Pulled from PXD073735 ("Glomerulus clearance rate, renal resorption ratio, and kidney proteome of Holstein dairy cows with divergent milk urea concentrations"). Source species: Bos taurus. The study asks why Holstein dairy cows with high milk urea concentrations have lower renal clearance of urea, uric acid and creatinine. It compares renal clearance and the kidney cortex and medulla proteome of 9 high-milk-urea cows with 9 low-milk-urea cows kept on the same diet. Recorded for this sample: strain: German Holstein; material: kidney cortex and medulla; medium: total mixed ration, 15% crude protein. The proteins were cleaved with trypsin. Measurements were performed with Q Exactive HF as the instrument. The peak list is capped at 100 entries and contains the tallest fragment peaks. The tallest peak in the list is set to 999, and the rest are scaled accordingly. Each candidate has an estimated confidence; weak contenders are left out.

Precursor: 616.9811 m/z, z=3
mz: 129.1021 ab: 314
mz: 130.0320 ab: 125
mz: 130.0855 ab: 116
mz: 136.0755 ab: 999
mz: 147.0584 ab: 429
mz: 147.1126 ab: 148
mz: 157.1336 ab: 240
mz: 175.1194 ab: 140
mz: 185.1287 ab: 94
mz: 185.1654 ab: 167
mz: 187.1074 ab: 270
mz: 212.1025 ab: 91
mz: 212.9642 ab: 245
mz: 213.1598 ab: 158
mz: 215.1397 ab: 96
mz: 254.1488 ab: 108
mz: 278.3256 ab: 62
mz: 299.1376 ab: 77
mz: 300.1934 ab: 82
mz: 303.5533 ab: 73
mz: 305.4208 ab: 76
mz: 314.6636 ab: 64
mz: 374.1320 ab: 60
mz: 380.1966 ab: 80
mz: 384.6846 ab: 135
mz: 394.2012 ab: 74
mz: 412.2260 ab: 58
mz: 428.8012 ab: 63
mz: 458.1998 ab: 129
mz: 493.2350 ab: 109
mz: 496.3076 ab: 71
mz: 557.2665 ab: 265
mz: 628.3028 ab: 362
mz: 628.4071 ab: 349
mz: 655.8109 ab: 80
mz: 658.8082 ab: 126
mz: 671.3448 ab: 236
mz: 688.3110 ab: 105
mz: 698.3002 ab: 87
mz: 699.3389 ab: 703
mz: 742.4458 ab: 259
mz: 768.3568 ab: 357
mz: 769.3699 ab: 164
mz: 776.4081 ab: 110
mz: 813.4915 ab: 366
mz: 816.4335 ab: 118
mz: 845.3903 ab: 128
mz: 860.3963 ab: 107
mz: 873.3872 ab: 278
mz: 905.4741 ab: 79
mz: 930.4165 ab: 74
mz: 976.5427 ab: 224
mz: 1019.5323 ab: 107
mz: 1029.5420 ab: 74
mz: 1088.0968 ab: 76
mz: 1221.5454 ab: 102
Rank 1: REGDVAAC[+71.0371]YANPSLALK, probability 99%
Modified residues: propionamide on C8
Chemical formula: C79H129N23O26S
Theoretical neutral mass: 1847.9200 Da
Explained intensity: 55%
Bonds covered: 9 of 16
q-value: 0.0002
From protein: UDP-glucose 4-epimerase (GALE, Q3T105)
Taxon: Bos taurus
Precursor neutral mass: 1847.921 Da
Residues whose order the peaks leave open: R1-D4, P12-L16
Fragment matches: 147.1126 (y1+) | 628.4071 (y6+) | 742.4458 (y7+) | 813.4915 (y8+) | 976.5427 (y9+) | 458.1998 (b4+) | 557.2665 (b5+) | 628.3028 (b6+) | 699.3389 (b7+) | 873.3872 (b8+) | 1221.5454 (b11+) | 129.1021 (y1-H2O+) | 130.0855 (y1-NH3+) | 671.3448 (a7+) | 845.3903 (a8+) | 157.1336 (int(LA-CO)) | 185.1287 (int(LA)) | 212.1025 (int(NP)) | 136.0755 (imm. Y)